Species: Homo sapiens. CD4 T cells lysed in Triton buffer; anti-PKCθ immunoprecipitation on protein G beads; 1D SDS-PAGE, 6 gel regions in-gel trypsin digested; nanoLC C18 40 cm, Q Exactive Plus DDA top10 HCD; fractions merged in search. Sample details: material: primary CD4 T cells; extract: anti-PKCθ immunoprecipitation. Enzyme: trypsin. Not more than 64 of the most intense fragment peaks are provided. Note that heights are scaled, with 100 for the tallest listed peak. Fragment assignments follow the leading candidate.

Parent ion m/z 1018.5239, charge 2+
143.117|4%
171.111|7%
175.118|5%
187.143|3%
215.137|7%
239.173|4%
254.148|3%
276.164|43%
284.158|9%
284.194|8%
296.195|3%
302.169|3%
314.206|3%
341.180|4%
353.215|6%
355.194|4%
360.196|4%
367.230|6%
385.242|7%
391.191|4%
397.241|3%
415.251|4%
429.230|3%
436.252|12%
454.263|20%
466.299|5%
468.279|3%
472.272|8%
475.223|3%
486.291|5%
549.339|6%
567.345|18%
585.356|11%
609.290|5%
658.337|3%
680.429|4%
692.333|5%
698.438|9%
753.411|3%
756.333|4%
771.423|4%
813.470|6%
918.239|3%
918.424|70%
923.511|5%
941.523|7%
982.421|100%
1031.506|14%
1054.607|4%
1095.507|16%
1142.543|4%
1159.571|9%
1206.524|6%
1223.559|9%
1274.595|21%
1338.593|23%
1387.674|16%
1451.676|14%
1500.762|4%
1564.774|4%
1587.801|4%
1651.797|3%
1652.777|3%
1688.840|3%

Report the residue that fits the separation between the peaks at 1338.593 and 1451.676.
They sit 113.083 apart, and that matches leucine or isoleucine (L/I) (residue mass 113.084).

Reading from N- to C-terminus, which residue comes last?
The residue is arginine (R).

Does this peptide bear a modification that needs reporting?
Yes. What should be reported: oxidation on M13.

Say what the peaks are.
175.118,y1 +R
276.164,y2 +T
391.191,y3 +D
609.290,y5 +FA
756.333,y6 +M[Oxidation]
982.421,y8 +PE
1095.507,y9 +I
1223.559,y10 +Q
1338.593,y11 +D
1451.676,y12 +L
1564.774,y13 +L
1651.797,y14 +S
171.111,b2 +AV
284.194,b3 +I
385.242,b4 +T
472.272,b5 +S
585.356,b6 +L
698.438,b7 +L
813.470,b8 +D
941.523,b9 +Q
1054.607,b10 +I
692.333,y6-64
918.424,y8-64
1031.506,y9-64
1159.571,y10-64
1206.524,y10-17
1274.595,y11-64
1387.674,y12-64
1500.762,y13-64
1688.840,y15-64
367.230,b4-18
454.263,b5-18
567.345,b6-18
680.429,b7-18
923.511,b9-18
143.117,a2
187.143,internal-IT-28
215.137,internal-IT
284.158,internal-ITS-18
296.195,internal-VIT-18
302.169,internal-ITS
314.206,internal-VIT
415.251,internal-ITSL
429.230,internal-SLLD

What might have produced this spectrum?
AVITSLLDQIPEM[Oxidation]FADTR (99%)

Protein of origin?
Protein transport protein Sec24C (SEC24C, P53992), residues 596 to 613.